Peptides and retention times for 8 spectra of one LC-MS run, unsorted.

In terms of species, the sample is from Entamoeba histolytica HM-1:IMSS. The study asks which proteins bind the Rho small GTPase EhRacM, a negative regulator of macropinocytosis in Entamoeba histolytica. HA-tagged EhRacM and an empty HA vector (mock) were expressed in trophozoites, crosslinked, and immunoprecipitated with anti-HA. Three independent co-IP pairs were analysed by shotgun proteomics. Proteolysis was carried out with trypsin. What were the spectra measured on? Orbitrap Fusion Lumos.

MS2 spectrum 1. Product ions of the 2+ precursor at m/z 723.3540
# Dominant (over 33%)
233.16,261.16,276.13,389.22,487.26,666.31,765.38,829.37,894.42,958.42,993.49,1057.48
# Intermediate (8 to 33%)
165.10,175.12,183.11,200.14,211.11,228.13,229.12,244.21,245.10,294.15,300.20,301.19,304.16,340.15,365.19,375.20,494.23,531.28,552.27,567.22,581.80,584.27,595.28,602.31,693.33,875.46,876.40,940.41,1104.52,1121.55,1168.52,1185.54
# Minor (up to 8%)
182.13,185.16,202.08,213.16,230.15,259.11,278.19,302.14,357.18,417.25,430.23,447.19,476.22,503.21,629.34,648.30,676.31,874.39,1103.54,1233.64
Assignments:
* 294.15 = y2+
* 365.19 = y3+
* 494.23 = y4+
* 595.28 = y5+
* 666.31 = y6+
* 829.37 = y7+
* 958.42 = y8+
* 1057.48 = y9+
* 1185.54 = y10+
* 261.16 = b2+
* 389.22 = b3+
* 230.15 = y2-CH4SO+
* 301.19 = y3-CH4SO+
* 430.23 = y4-CH4SO+
* 476.22 = y4-H2O+
* 531.28 = y5-CH4SO+
* 602.31 = y6-CH4SO+
* 648.30 = y6-H2O+
* 765.38 = y7-CH4SO+
* 894.42 = y8-CH4SO+
* 940.41 = y8-H2O+
* 993.49 = y9-CH4SO+
* 1121.55 = y10-CH4SO+
* 1168.52 = y10-NH3+
* 584.27 = y10-H2O++
* 233.16 = a2+
* 200.14 = int QV-CO
* 211.11 = int VE-H2O
* 228.13 = int QV
* 229.12 = int VE
* 276.13 = int FQ
* 302.14 = int ATE
* 357.18 = int QVE
* 375.20 = int FQV
Candidates, best first:
* LFQVEYATEAM[+15.9949]K | very high
tR = 56.4 min

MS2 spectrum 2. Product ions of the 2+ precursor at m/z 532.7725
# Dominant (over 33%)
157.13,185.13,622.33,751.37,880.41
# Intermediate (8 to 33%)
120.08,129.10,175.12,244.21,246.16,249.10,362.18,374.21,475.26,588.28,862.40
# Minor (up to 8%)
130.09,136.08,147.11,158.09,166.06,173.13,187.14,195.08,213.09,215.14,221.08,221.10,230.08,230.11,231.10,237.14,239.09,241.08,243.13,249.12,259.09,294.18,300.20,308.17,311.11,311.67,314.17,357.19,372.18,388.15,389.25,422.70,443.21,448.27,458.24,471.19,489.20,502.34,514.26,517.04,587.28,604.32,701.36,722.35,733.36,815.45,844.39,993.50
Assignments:
* 175.12 = y1+
* 246.16 = y2+
* 374.21 = y3+
* 475.26 = y4+
* 622.33 = y5+
* 311.67 = y5++
* 751.37 = y6+
* 880.41 = y7+
* 993.50 = y8+
* 185.13 = b2+
* 314.17 = b3+
* 443.21 = b4+
* 158.09 = y1-NH3+
* 357.19 = y3-NH3+
* 458.24 = y4-NH3+
* 604.32 = y5-H2O+
* 733.36 = y6-H2O+
* 862.40 = y7-H2O+
* 157.13 = a2+
* 215.14 = int LE-CO
* 230.11 = int TQ
* 231.10 = int EE-CO
* 241.08 = int EE-H2O
* 243.13 = int LE
* 249.12 = int FT
* 259.09 = int EE
* 372.18 = int LEE
* 120.08 = immonium F
Candidates, best first:
* ALEEFTQAR | very high
tR = 44.7 min

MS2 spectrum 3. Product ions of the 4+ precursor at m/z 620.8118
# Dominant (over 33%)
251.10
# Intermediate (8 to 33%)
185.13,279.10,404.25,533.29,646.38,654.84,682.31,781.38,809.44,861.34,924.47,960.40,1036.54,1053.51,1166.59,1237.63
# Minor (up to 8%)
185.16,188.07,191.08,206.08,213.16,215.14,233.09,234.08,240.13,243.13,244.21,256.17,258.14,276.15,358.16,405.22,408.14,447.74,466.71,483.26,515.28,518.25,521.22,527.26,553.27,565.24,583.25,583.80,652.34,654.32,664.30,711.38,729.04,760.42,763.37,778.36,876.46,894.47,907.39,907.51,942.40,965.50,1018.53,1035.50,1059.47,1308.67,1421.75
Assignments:
* 276.15 = y2+
* 404.25 = y3+
* 533.29 = y4+
* 646.38 = y5+
* 809.44 = y6+
* 405.22 = y6++
* 924.47 = y7+
* 1053.51 = y8+
* 527.26 = y8++
* 1166.59 = y9+
* 583.80 = y9++
* 1237.63 = y10+
* 1308.67 = y11+
* 654.84 = y11++
* 1421.75 = y12+
* 711.38 = y12++
* 279.10 = b2+
* 408.14 = b3+
* 861.34 = b7+
* 960.40 = b8+
* 1059.47 = b9+
* 258.14 = y2-H2O+
* 515.28 = y4-H2O+
* 1035.50 = y8-H2O+
* 518.25 = y8-H2O++
* 942.40 = b8-H2O+
* 251.10 = a2+
* 185.13 = int LA
* 185.16 = int VL-CO
* 213.16 = int VL
* 215.14 = int IE-CO
* 243.13 = int IE
* 256.17 = int LAA
* 358.16 = int IED
* 521.22 = int IEDY
Candidates, best first:
* DYETTHNVVLAAIEDYLEKEK | very high
tR = 86.7 min

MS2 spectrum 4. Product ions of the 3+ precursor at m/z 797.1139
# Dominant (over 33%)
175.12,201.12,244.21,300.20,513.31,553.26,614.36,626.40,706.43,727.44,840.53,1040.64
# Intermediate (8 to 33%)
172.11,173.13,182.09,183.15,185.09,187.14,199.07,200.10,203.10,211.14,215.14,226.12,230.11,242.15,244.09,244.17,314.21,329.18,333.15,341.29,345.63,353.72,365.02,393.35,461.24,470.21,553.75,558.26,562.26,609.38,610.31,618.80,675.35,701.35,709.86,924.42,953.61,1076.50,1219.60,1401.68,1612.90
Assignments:
* 175.12 = y1+
* 513.31 = y4+
* 614.36 = y5+
* 727.44 = y6+
* 840.53 = y7+
* 953.61 = y8+
* 1040.64 = y9+
* 200.10 = b2+
* 562.26 = b10++
* 618.80 = b11++
* 675.35 = b12++
* 182.09 = b2-H2O+
* 553.26 = b10-H2O++
* 553.75 = b10-NH3++
* 709.86 = b13-H2O++
* 172.11 = a2+
* 173.13 = int LS-CO
* 183.15 = int PI-CO
* 187.14 = int IT-CO
* 201.12 = int LS
* 211.14 = int PI
* 215.14 = int IT
* 242.15 = int LQ
* 314.21 = int LLS
* 333.15 = int QGF
Candidates, best first:
* QAPEHLQGFDLLSLLITPIQR | very high
tR = 90.9 min

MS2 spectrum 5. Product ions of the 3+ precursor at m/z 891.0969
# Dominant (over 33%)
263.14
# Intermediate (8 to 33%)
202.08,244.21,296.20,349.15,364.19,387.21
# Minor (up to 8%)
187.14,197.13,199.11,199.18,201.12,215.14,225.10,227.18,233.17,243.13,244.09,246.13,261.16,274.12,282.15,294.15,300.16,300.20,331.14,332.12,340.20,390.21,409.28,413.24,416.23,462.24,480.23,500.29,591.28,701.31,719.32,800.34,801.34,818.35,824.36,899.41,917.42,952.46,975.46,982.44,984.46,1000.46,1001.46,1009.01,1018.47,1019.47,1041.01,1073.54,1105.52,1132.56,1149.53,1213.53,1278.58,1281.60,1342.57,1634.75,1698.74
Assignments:
* 294.15 = y2+
* 480.23 = y3+
* 824.36 = y6+
* 952.46 = y7+
* 1213.53 = y9+
* 1342.57 = y10+
* 1698.74 = y13+
* 899.41 = y14++
* 984.46 = y16++
* 1041.01 = y17++
* 1105.52 = y18++
* 202.08 = b2+
* 349.15 = b3+
* 462.24 = b4+
* 591.28 = b5+
* 416.23 = y3-CH4SO+
* 1149.53 = y9-CH4SO+
* 1278.58 = y10-CH4SO+
* 719.32 = y11-H2O++
* 1634.75 = y13-CH4SO+
* 975.46 = y16-H2O++
* 1009.01 = y17-CH4SO++
* 331.14 = b3-H2O+
* 332.12 = b3-NH3+
* 282.15 = int EIG-H2O
* 300.16 = int EIG
* 413.24 = int IEIG
Candidates, best first:
* NSFIEIGLVNELENM[+15.9949]KNTEWM[+15.9949]K | very high
tR = 78.4 min

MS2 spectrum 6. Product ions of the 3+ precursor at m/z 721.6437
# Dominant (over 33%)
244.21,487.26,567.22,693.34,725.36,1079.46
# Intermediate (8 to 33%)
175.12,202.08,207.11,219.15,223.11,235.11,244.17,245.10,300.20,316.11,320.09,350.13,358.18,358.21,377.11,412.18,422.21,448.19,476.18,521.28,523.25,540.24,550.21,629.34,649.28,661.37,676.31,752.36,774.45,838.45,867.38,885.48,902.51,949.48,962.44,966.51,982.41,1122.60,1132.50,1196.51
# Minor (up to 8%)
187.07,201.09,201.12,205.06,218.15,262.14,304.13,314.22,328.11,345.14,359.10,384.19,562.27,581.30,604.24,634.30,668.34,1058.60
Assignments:
* 262.14 = y2+
* 523.25 = y4+
* 752.36 = y6+
* 867.38 = y7+
* 982.41 = y8+
* 1079.46 = y9+
* 540.24 = y9++
* 235.11 = b2+
* 350.13 = b3+
* 550.21 = b5+
* 649.28 = b6+
* 207.11 = a2+
Candidates, best first:
* YADAEVFSNSPDDTQFNDK | very high
tR = 57.1 min

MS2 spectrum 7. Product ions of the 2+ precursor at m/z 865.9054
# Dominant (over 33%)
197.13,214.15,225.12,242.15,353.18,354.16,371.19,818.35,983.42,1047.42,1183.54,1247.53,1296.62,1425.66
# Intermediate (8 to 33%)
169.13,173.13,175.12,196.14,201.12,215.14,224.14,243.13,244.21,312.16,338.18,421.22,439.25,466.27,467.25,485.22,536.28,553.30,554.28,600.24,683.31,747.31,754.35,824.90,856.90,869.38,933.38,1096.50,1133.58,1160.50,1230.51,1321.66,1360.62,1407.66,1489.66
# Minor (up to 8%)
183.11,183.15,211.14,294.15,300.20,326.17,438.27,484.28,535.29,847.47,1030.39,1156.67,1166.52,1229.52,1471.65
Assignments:
* 175.12 = y1+
* 338.18 = y2+
* 485.22 = y3+
* 600.24 = y4+
* 747.31 = y5+
* 818.35 = y6+
* 933.38 = y7+
* 1047.42 = y8+
* 1160.50 = y9+
* 1247.53 = y10+
* 1360.62 = y11+
* 1489.66 = y12+
* 242.15 = b2+
* 371.19 = b3+
* 484.28 = b4+
* 421.22 = y3-CH4SO+
* 683.31 = y5-CH4SO+
* 754.35 = y6-CH4SO+
* 869.38 = y7-CH4SO+
* 983.42 = y8-CH4SO+
* 1030.39 = y8-NH3+
* 1096.50 = y9-CH4SO+
* 1183.54 = y10-CH4SO+
* 1229.52 = y10-H2O+
* 1230.51 = y10-NH3+
* 1296.62 = y11-CH4SO+
* 1425.66 = y12-CH4SO+
* 1471.65 = y12-H2O+
* 224.14 = b2-H2O+
* 225.12 = b2-NH3+
* 353.18 = b3-H2O+
* 354.16 = b3-NH3+
* 466.27 = b4-H2O+
* 467.25 = b4-NH3+
* 553.30 = b5-H2O+
* 554.28 = b5-NH3+
* 214.15 = a2+
* 856.90 = p-H2O++
* 173.13 = int IS-CO
* 183.11 = int IS-H2O
* 201.12 = int IS
* 215.14 = int LE-CO
* 243.13 = int LE
Candidates, best first:
* QLEISLNDAFDM[+15.9949]YR | very high
tR = 74.4 min

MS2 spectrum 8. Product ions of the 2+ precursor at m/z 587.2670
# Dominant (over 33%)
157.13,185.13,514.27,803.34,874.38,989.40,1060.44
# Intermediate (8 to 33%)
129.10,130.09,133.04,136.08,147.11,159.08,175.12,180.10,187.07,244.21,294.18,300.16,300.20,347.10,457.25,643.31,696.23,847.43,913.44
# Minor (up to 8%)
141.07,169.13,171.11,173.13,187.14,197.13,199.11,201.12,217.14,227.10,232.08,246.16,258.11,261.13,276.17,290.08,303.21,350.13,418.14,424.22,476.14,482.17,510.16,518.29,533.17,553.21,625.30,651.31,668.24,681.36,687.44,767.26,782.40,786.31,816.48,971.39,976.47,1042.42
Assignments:
* 147.11 = y1+
* 294.18 = y2+
* 457.25 = y3+
* 514.27 = y4+
* 643.31 = y5+
* 803.34 = y6+
* 874.38 = y7+
* 989.40 = y8+
* 1060.44 = y9+
* 185.13 = b2+
* 300.16 = b3+
* 129.10 = y1-H2O+
* 130.09 = y1-NH3+
* 276.17 = y2-H2O+
* 625.30 = y5-H2O+
* 786.31 = y6-NH3+
* 971.39 = y8-H2O+
* 1042.42 = y9-H2O+
* 157.13 = a2+
* 159.08 = int AD-CO
* 187.07 = int AD
* 232.08 = int AC[+57.0215]
* 258.11 = int ADA
* 290.08 = int C[+57.0215]E
* 347.10 = int DAC[+57.0215]
* 350.13 = int EGY
* 418.14 = int ADAC[+57.0215]
* 476.14 = int DAC[+57.0215]E
* 510.16 = int C[+57.0215]EGY
* 133.04 = immonium C(cam)
* 136.08 = immonium Y
Candidates, best first:
* LADAC[+57.0215]EGYFK | very high
tR = 47.3 min